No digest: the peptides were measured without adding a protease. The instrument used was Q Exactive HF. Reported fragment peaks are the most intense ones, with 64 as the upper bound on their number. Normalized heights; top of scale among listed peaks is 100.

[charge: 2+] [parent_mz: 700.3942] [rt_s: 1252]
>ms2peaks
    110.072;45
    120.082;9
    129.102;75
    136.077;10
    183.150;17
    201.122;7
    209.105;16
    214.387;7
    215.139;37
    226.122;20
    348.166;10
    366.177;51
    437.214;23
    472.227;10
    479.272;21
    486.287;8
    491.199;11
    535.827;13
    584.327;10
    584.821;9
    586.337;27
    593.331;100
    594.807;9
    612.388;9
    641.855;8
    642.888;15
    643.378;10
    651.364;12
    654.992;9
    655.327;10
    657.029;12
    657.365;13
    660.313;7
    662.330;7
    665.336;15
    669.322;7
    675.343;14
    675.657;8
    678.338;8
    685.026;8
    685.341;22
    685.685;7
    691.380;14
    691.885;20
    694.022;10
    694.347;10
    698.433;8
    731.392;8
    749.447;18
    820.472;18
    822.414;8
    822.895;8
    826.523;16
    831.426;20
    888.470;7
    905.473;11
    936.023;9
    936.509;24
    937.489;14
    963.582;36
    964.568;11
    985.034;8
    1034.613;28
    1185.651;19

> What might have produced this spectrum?
DLHAHKLRVDPV
Match probability: 99%

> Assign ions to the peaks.
110.072 immonium H | 201.122 a2 | 209.105 internal HA | 215.139 y2 | 348.166 b3-H2O | 366.177 b3 | 437.214 b4 | 486.287 b8^2 | 584.327 b10-H2O^2 | 584.821 b10-NH3^2 | 586.337 y10^2 | 593.331 b10^2 | 641.855 b11^2 | 642.888 y11^2 | 685.341 b6-NH3 | 691.380 prec-H2O^2 | 691.885 prec-NH3^2 | 698.433 y6 | 826.523 y7 | 963.582 y8 | 1034.613 y9 | 1185.651 b10